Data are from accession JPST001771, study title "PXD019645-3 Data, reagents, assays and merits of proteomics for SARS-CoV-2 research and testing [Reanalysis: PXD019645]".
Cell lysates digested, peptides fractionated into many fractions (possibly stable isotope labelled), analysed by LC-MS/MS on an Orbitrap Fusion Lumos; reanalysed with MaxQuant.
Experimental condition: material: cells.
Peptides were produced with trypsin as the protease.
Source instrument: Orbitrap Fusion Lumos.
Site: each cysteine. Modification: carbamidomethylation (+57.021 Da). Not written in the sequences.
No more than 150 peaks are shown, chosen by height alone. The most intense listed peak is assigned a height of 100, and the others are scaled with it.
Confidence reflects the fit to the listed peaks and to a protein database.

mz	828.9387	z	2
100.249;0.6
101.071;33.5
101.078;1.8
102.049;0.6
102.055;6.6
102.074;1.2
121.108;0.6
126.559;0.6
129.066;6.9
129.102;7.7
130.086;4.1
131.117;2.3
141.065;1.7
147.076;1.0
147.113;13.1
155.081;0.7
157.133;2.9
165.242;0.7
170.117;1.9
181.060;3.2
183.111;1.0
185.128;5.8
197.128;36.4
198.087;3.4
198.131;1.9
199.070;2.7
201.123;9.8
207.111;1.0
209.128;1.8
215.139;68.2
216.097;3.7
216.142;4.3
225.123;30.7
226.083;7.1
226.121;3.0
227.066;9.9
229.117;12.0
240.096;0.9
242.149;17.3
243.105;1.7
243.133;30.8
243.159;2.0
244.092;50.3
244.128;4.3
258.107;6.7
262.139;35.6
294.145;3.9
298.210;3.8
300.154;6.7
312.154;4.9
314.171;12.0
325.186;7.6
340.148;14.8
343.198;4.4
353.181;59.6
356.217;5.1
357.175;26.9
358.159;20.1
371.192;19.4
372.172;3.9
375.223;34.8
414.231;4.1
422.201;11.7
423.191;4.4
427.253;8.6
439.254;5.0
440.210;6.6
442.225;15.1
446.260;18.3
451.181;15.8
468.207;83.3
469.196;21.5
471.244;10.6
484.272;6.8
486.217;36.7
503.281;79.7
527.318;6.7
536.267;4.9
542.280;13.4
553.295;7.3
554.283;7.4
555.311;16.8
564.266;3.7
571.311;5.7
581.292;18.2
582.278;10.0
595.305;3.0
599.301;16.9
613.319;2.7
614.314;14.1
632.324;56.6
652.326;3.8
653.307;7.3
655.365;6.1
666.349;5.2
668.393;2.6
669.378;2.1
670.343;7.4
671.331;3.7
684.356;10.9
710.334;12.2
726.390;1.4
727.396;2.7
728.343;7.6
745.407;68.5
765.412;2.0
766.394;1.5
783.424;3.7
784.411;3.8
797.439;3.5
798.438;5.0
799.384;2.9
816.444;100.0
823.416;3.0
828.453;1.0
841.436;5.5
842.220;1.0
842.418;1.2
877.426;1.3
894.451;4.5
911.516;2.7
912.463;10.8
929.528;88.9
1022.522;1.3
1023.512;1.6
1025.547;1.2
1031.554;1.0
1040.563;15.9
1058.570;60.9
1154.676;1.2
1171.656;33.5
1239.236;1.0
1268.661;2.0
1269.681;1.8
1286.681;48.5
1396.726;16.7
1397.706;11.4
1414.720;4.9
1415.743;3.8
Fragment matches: 147.113 y(1) +K | 262.139 y(2) +D | 375.223 y(3) +L | 446.260 y(4) +A | 503.281 y(5) +G | 632.324 y(6) +E | 745.407 y(7) +L | 816.444 y(8) +A | 929.528 y(9) +L | 1058.570 y(10) +E | 1171.656 y(11) +L | 1286.681 y(12) +D | 243.133 b(2) +EL | 371.192 b(3) +Q | 486.217 b(4) +D | 599.301 b(5) +L | 728.343 b(6) +E | 841.436 b(7) +L | 912.463 b(8) +A | 1025.547 b(9) +L | 129.102 y(1)-H2O | 130.086 y(1)-NH3 | 244.128 y(2)-H2O | 614.314 y(6)-H2O | 727.396 y(7)-H2O | 798.438 y(8)-H2O | 911.516 y(9)-H2O | 1040.563 y(10)-H2O | 1268.661 y(12)-H2O | 1396.726 y(13)-H2O | 1397.706 y(13)-NH3 | 225.123 b(2)-H2O | 353.181 b(3)-H2O | 468.207 b(4)-H2O | 469.196 b(4)-NH3 | 581.292 b(5)-H2O | 582.278 b(5)-NH3 | 710.334 b(6)-H2O | 823.416 b(7)-H2O | 894.451 b(8)-H2O | 102.055 a(1) | 215.139 a(2) | 343.198 a(3) | 571.311 a(5) | 129.066 int(GA) | 157.133 int(LA-CO) | 185.128 int(LA) | 201.123 int(DL-CO) | 216.097 int(QD-CO) | 229.117 int(DL) | 240.096 int(EGA-H2O) | 242.149 int(LQ) | 244.092 int(QD) | 258.107 int(EGA) | 298.210 int(LAL) | 300.154 int(LEG) | 314.171 int(ELA) | 340.148 int(DLE-H2O) | 356.217 int(LEL) | 357.175 int(LQD) | 358.159 int(DLE) | 427.253 int(LELA) | 471.244 int(DLEL) | 101.071 imm(Q) | 216.142 a(2) iso1
Candidate peptides:
#1 ELQDLELALEGALDK | confident
Mods: none
Elemental formula: C72H121N17O27
Theoretical neutral mass: 1655.8618 Da
Share of listed intensity explained: 81%
Bond coverage: 13 of 14
Observed mass: 1655.863 Da
Order not fixed by the main ion series: E1-L2